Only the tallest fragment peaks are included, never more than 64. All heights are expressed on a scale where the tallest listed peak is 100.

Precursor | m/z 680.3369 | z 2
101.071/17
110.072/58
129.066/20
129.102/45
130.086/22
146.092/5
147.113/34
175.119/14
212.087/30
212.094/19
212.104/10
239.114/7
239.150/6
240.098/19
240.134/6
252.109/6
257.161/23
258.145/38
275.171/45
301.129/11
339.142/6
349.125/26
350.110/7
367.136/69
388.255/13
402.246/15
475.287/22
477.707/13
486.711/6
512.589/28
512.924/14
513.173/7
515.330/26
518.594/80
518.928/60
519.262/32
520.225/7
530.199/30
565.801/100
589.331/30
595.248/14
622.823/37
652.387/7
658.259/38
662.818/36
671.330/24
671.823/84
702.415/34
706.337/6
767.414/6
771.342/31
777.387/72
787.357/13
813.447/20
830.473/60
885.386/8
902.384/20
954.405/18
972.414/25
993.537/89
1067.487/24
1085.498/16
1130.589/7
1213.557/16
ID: DNHYQINSIQK
Chance of being right: 99%
Molecular formula: C58H90N18O20; Calculated monoisotopic mass: 1358.6579 Da; Mass error: +1.0 ppm; Matched intensity: 67%; Species: Homo sapiens; Neutral mass: 1358.659 Da
Marked peaks:
101.071/17 imm(Q)
110.072/58 imm(H)
129.066/20 ?
129.102/45 y1-H2O
130.086/22 y1-NH3
146.092/5 ?
147.113/34 y1
175.119/14 ?
212.087/30 ?
212.094/19 ?
212.104/10 ?
239.114/7 ?
239.150/6 ?
240.098/19 ?
240.134/6 ?
252.109/6 NH internal
257.161/23 y2-H2O
258.145/38 y2-NH3
275.171/45 y2
301.129/11 HY internal
339.142/6 a3
349.125/26 b3-H2O
350.110/7 b3-NH3
367.136/69 b3
388.255/13 y3
402.246/15 ?
475.287/22 y4
477.707/13 b8-H2O++
486.711/6 b8++
512.589/28 ?
512.924/14 ?
513.173/7 b4-NH3
515.330/26 ?
518.594/80 ?
518.928/60 ?
519.262/32 ?
520.225/7 ?
530.199/30 b4
565.801/100 y9++
589.331/30 y5
595.248/14 ?
622.823/37 y10++
652.387/7 ?
658.259/38 b5
662.818/36 ?
671.330/24 p-H2O++
671.823/84 p-NH3++
702.415/34 y6
706.337/6 ?
767.414/6 ?
771.342/31 b6
777.387/72 ?
787.357/13 ?
813.447/20 y7-NH3
830.473/60 y7
885.386/8 b7
902.384/20 ?
954.405/18 b8-H2O
972.414/25 b8
993.537/89 y8
1067.487/24 b9-H2O
1085.498/16 b9
1130.589/7 y9
1213.557/16 b10

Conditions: The sample was obtained from Homo sapiens. Conditions of this sample: strain: U2OS; material: cells; method: Q Exactive HF; fraction: F1. Proteins were proteolysed with trypsin. The spectra were recorded with HCD fragmentation.